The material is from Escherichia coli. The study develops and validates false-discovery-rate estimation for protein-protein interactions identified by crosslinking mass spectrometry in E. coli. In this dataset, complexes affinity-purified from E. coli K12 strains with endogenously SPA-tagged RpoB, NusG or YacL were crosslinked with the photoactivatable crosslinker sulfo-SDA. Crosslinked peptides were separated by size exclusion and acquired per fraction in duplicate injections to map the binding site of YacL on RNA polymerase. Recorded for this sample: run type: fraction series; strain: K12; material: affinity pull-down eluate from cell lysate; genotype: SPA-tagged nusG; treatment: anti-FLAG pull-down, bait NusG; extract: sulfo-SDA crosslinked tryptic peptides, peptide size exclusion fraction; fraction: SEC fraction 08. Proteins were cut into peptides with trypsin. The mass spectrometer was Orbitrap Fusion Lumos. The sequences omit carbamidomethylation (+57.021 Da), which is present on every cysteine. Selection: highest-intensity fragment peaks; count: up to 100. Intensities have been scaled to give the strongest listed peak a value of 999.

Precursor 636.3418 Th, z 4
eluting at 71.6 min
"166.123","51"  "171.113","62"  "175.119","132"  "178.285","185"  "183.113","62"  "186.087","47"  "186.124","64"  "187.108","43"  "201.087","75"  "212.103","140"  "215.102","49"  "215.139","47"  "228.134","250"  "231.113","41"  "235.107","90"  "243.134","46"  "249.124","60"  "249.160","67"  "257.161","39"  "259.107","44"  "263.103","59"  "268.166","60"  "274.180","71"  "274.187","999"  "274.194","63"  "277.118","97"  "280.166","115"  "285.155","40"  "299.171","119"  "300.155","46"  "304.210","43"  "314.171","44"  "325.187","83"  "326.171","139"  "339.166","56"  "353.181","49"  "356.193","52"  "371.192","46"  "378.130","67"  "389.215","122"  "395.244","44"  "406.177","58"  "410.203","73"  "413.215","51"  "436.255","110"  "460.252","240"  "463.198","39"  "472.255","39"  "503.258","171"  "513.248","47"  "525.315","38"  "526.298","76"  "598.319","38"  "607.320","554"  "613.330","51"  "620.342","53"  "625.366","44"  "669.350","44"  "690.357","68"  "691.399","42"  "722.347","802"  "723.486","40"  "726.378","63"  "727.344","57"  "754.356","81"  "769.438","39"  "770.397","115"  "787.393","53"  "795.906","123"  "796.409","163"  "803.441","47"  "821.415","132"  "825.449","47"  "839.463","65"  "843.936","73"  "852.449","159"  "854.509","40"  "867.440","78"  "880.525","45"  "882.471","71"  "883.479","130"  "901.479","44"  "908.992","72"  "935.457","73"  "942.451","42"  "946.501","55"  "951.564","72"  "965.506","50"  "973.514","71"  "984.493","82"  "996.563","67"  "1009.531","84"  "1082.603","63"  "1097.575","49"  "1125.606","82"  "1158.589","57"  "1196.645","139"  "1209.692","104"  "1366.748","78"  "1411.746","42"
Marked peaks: 175.119 [y1]; 274.187 [y2]; 389.215 [y3]; 460.252 [y4]; 607.320 [y5]; 722.347 [y6]; 821.415 [y7]; 935.457 [y8]; 795.906 [y14²⁺]; 852.449 [y15²⁺]; 908.992 [y16²⁺]; 973.514 [y17²⁺]; 228.134 [b3]; 356.193 [b4]; 413.215 [b5]; 526.298 [b6]; 726.378 [b8]; 839.463 [b9]; 1209.692 [b12]; 257.161 [y2-NH3]; 787.393 [y14-NH3²⁺]; 843.936 [y15-NH3²⁺]; 339.166 [b4-NH3]; 171.113 [int. AV]; 186.087 [int. QG]; 187.108 [int. VD-CO]; 201.087 [int. AE]; 215.102 [int. VD]; 215.139 [int. IT]; 235.107 [int. DF-CO]; 243.134 [int. EL]; 263.103 [int. DF]; 268.166 [int. PGL]; 285.155 [int. VQG]; 299.171 [int. AVQ]; 314.171 [int. IAE]; 371.192 [int. GIAE]; 513.248 [int. PGLMN]; 796.409 [y14²⁺ 13C]
Candidate: GAVQGIAELITRPGLMNVDFADVR
Conf.: 99%
Molecular formula: C111H184N32O34S; Monoisotopic mass: 2541.3373 Da; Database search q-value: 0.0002; Protein: Cell division protein FtsZ (ftsZ, P0A9A8); Location: 191-214; Taxon: Escherichia coli